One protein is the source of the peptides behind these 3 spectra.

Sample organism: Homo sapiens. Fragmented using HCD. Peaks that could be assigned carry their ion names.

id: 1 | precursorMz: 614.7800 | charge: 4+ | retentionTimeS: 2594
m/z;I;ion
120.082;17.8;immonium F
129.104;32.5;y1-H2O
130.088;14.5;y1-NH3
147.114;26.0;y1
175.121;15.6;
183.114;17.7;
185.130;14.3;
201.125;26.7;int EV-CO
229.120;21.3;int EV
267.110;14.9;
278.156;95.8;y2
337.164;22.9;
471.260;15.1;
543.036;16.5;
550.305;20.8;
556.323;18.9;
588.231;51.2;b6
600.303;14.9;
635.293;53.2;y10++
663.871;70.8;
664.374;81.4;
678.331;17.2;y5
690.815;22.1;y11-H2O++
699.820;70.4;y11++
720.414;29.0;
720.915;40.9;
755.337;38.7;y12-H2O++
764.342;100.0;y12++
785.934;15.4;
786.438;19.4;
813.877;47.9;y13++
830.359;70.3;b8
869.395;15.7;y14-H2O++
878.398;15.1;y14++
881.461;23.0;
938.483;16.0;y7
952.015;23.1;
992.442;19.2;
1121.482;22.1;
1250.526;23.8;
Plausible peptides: {"DDKDGGIEVEESDEFIREDMK": "99%"}

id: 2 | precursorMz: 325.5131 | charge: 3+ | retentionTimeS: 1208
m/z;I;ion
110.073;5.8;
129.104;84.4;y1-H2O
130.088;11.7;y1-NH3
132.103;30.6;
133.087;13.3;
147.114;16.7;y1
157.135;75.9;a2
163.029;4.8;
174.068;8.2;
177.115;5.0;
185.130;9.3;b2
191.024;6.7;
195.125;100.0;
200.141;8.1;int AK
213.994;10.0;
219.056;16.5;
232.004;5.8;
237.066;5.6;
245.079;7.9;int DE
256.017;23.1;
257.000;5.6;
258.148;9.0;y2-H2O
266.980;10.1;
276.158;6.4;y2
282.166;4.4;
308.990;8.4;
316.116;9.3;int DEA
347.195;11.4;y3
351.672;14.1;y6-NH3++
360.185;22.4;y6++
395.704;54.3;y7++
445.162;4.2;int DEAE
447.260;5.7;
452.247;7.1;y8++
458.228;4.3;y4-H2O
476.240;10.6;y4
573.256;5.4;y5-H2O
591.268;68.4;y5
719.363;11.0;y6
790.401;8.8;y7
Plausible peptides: {"AIAKDEAEK": "99%"}

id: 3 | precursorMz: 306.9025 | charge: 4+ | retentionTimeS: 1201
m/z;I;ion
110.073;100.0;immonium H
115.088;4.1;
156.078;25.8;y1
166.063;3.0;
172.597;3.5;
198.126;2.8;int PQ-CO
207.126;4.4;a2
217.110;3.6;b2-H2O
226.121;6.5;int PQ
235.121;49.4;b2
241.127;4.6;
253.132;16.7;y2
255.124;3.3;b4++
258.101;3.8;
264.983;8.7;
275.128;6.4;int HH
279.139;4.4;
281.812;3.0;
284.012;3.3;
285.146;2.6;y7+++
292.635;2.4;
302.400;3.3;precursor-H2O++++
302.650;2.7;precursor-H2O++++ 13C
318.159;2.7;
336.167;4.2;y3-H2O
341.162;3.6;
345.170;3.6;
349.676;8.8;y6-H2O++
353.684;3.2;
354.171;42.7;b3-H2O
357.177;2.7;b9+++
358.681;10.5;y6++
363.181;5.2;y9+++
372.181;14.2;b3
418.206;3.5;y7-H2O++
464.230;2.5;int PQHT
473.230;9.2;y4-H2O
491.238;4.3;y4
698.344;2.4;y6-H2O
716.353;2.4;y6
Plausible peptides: {"HPHHPQHTPH": "99%"}

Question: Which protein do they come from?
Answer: Stromal interaction molecule 2 (STIM2, Q9P246).

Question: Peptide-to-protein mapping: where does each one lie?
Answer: DDKDGGIEVEESDEFIREDMK (81-101), AIAKDEAEK (378-386), HPHHPQHTPH (543-552).

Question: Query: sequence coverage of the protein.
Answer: That is 40 of 746 residues, so 5%.